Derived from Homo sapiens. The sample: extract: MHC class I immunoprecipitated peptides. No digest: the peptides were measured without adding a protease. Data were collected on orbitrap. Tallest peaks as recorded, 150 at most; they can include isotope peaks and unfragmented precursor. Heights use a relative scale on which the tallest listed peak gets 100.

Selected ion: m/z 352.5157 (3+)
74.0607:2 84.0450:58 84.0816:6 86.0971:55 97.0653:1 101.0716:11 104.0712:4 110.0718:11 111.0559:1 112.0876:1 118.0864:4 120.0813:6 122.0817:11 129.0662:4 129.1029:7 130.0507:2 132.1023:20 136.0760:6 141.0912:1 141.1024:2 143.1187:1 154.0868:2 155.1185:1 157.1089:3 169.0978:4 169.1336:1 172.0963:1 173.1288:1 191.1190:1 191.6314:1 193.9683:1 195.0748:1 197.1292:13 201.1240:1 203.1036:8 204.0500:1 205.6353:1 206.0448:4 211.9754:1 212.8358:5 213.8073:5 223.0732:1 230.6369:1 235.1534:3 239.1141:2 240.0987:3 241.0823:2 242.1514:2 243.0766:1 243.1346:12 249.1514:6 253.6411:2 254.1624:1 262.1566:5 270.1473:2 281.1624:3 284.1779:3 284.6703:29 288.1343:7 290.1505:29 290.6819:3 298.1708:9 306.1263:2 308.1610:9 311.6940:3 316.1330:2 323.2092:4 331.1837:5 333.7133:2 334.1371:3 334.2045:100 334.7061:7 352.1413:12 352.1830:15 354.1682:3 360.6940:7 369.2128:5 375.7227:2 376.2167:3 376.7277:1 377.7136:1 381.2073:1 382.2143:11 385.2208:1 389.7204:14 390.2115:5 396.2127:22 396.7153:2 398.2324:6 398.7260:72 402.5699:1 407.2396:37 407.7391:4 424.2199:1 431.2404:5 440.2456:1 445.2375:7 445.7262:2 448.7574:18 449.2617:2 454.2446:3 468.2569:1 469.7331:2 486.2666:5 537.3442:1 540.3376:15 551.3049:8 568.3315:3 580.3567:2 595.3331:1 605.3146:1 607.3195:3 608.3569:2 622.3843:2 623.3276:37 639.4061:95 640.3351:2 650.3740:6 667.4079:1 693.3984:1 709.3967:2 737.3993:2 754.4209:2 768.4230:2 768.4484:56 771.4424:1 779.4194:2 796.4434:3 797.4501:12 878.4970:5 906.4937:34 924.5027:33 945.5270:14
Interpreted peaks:
- y1, 118.0864
- b3, 385.2208
- b4, 486.2666
- b5, 623.3276
- b6^2, 360.6940
- b7^2, 396.2127
- b8^2, 469.7331
- y2-CH4SO, 201.1240
- y4-CH4SO, 369.2128
- y6-CH4SO, 607.3195
- b4-H2O, 468.2569
- b5-H2O, 605.3146
- a5, 595.3331
- precursor-CH4SO^3, 331.1837
- T immonium, 74.0607
- L/I immonium, 86.0971
- H immonium, 110.0718
- R-NH3 immonium, 112.0876
- b7^2+i, 396.7153
Proposed peptide: RLDTHPAM[+15.9949]V
Confidence in the match: fairly high, 90%
Other candidates: none
Calculated mass: 1054.5230 Da
Bond coverage: 6 of 8
Protein match: Heat shock protein 75 kDa, mitochondrial (TRAP1, Q12931)
Measured neutral mass: 1054.525 Da
Residues the ladder does not order: R1-D3